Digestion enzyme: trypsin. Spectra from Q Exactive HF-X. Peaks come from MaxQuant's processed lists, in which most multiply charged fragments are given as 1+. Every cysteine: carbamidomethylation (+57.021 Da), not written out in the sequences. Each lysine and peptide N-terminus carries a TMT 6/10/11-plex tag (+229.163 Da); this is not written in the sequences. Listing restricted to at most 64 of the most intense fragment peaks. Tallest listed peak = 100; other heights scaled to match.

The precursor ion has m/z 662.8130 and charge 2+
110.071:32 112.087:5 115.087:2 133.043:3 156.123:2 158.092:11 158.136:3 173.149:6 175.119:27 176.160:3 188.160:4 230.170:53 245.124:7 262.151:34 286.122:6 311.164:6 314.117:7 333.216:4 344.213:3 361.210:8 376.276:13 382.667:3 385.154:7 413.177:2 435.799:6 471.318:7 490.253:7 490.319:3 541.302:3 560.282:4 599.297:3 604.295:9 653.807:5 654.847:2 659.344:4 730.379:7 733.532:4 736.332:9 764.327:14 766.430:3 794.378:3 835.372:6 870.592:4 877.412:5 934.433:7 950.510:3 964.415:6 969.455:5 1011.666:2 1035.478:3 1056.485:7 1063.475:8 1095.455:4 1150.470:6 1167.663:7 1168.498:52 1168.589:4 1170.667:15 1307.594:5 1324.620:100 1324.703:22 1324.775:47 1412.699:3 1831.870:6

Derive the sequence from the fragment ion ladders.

With a charge of 2+, the precursor at m/z 662.8130 amounts to 1323.611 Da as a neutral molecule.

With water plus a proton (19.018) as the starting point, the y ladder from the C-terminus reads:
y1 175.119: +156.101 = R
y2 262.151: +87.032 = S
y? 835.372: +573.221 = unidentified residues
y? 964.415: +129.043 = E
From the final y ion to the full peptide (MH+): 360.20 = M with the terminal +229.16

b series, read from the N-terminus, starting from a proton (1.007):
b1 361.210: +360.203 = M with the terminal +229.16
b2 490.253: +129.043 = E
b3 604.295: +114.042 = N
b4 764.327: +160.032 = C(+57.02)
b5 877.412: +113.085 = L/I
b6 934.433: +57.021 = G
b7 1063.475: +129.042 = E
Interval from the last b ion to the full peptide (MH+ less H2O): 243.13 = tentatively R + S, order unknown

The assignment is MENCLGESR, and calculation gives its mass as 1323.611 Da. The masses do not tell L from I, so that choice is not read from the ladders.

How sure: 99%
Annotation: y1 = 175.119; y2 = 262.151; y7 = 835.372; y8 = 964.415; b1 = 361.210; b2 = 490.253; b3 = 604.295; b4 = 764.327; b5 = 877.412; b6 = 934.433; b7 = 1063.475; y1-NH3 = 158.092; y2-NH3 = 245.124; a1 = 333.216; a4 = 736.332; a7 = 1035.478; p-H2O++ = 653.807; p = 1324.620; imm(R-NH3) = 112.087; imm(C(cam)) = 133.043; whole tag = 230.170